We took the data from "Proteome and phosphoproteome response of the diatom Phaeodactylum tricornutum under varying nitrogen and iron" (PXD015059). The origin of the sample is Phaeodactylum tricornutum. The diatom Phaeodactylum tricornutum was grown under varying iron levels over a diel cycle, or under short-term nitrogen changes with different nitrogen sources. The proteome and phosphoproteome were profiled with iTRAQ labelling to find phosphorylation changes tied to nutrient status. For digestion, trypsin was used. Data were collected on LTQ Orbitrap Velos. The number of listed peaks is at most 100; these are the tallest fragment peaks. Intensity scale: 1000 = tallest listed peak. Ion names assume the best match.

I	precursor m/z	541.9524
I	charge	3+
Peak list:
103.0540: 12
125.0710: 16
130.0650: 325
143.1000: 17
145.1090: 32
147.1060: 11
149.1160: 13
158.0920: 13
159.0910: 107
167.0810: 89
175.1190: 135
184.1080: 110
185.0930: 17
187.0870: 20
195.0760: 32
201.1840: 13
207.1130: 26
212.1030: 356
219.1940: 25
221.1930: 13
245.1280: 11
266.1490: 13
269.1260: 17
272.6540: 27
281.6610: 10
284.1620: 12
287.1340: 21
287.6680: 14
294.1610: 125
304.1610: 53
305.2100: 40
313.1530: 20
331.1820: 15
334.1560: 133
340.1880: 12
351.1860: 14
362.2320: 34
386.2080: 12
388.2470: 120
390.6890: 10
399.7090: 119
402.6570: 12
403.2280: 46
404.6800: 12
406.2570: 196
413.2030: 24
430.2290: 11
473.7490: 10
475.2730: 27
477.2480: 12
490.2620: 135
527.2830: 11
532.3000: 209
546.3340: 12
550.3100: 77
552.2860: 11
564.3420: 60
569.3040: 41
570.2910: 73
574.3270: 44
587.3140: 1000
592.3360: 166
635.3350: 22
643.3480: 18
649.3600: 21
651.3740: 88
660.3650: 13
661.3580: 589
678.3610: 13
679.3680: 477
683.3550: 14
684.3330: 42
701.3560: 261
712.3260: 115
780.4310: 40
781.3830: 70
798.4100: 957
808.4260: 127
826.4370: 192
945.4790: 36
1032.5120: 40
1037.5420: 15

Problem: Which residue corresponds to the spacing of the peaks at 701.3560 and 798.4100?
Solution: The gap amounts to 97.0540; the matching residue is proline (P) at residue mass 97.0528.

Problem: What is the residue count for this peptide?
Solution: 11 residues long.

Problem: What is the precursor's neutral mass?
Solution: First m/z − 1.00728, then × 3: 1622.835 Da.

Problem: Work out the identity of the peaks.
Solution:
175.12	y(1) +R
304.16	y(2) +E
403.23	y(3) +V
490.26	y(4) +S
587.31	y(5) +P
294.16	y(5)(2+)
701.36	y(6) +N
351.19	y(6)(2+)
798.41	y(7) +P
399.71	y(7)(2+)
945.48	y(8) +F
1032.51	y(9) +S
406.26	b(1) +(+304.21)-T
592.34	b(2) +W
679.37	b(3) +S
826.44	b(4) +F
1037.54	b(6) +PN
158.09	y(1)-NH3
287.13	y(2)-NH3
386.21	y(3)-NH3
569.30	y(5)-H2O
570.29	y(5)-NH3
684.33	y(6)-NH3
781.38	y(7)-NH3
574.33	b(2)-H2O
661.36	b(3)-H2O
808.43	b(4)-H2O
564.34	a(2)
651.37	a(3)
167.08	int PS-H2O
184.11	int PN-CO
185.09	int PS
212.10	int PN
245.13	int FP
266.15	int PSV-H2O
284.16	int PSV
413.20	int PSVE
159.09	imm(W)
305.21	tag ion

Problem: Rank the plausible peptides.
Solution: (+304.21)-TWSFPNPSVER
P(correct): 99%

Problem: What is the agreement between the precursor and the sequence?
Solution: The m/z should be 541.9526 in theory, so the error is -0.4 ppm.